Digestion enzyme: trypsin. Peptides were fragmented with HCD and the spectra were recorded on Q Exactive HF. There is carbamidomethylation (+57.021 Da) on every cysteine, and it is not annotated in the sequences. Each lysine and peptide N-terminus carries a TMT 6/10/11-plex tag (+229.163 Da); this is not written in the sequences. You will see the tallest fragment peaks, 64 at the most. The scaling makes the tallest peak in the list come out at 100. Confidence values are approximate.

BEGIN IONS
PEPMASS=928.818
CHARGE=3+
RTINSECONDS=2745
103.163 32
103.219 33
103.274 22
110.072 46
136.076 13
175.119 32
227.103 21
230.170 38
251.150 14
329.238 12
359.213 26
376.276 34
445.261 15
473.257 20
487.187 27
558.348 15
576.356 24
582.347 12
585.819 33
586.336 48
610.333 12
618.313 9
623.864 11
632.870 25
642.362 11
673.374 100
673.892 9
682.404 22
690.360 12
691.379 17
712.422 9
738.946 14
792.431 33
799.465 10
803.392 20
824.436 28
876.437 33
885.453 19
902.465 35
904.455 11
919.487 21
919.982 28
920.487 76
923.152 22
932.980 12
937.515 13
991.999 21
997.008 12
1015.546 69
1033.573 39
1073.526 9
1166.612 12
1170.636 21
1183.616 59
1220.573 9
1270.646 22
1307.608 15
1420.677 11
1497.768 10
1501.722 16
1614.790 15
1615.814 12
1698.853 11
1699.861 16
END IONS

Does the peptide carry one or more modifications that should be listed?
No reportable modification.

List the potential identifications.
* VCEGQVLPEMEIHLQTDAEK (confident, 99%)

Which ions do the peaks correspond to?
ion	m/z
Imm-H	110.072
internal PE	227.103
intact tag	230.170
internal IH	251.150
b1	329.238
y1	376.276
internal PEME	487.187
y3-H2O	558.348
y3	576.356
y8++	585.819
b3	618.313
y9++	642.362
y4-H2O	673.374
y4	691.379
y5	792.431
b5	803.392
b13++	876.437
y13++	885.453
b6	902.465
y6	920.487
b14++	932.980
b15++	997.008
b7	1015.546
y7	1033.573
y8	1170.636
b11	1501.722
Likely also present: ENLSPPLGECLLER [z=2] - y1 175.119, b2 473.257, b3 586.336, y5 690.360, y10 1183.616, y11 1270.646, y13 1497.768